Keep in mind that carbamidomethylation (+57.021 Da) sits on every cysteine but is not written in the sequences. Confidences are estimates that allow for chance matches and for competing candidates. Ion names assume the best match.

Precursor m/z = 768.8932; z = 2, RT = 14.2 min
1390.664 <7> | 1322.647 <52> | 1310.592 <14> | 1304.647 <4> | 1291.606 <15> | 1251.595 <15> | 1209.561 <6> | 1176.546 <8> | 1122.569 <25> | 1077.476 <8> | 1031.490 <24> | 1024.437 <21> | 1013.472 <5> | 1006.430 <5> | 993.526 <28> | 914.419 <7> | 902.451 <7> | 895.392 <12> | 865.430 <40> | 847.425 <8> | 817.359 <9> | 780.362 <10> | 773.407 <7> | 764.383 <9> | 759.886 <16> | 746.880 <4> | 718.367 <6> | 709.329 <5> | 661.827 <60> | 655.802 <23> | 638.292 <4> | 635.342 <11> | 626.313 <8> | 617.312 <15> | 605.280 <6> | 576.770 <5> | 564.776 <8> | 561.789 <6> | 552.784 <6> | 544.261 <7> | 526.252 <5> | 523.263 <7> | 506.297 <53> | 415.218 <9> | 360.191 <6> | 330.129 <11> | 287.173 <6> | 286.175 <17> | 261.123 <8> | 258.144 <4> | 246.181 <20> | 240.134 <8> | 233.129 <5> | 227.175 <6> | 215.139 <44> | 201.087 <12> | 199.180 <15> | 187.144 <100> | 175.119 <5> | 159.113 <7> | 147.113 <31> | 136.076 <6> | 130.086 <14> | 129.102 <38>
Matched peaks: 187.144: a2, 661.827: y11++, 506.297: y4, 1322.647: y11, 215.139: b2, 865.430: y7, 129.102: y1-H2O, 147.113: y1, 993.526: y8, 1122.569: y9, 1031.490: b9, 246.181: y2, 286.175: b3, 759.886: precursor-H2O++, 1291.606: b11, 130.086: y1-NH3, 201.087: internal AE, 635.342: y5, 330.129: internal AEE, 764.383: y6, 415.218: b4, 240.134: internal EK-H2O, 847.425: y7-H2O, 626.313: y10++, 261.123: internal PY, 564.776: b10++, 902.451: b8, 1390.664: b12, 773.407: b7, 544.261: b5, 360.191: internal PYV, 561.789: y9++, 136.076: Y immonium, 718.367: y12++, 552.784: y9-H2O++, 1013.472: b9-H2O, 526.252: b5-H2O, 233.129: internal PY-CO, 258.144: internal EK, 1304.647: y11-H2O
Candidate sequences:
1. TIAEEKTEEPYVK | 99%
Mods: none | Theoretical neutral mass: 1535.7719 Da | Intensity explained: 77% | Bond coverage: 12 of 12 | Source protein: Cytochrome c oxidase subunit 4 isoform 2, mitochondrial (COX4I2, A0A2B4RX66) | Organism: Stylophora pistillata | Stretches of unproven order: none

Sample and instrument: The biological material was derived from Stylophora pistillata. The sample: material: whole body tissue; treatment: seawater pCO2 ~940 ppm; time: 62 days; medium: seawater at 28 C; method: Q Exactive HF, label-free. The digest was prepared with trypsin. Peptides were fragmented with HCD.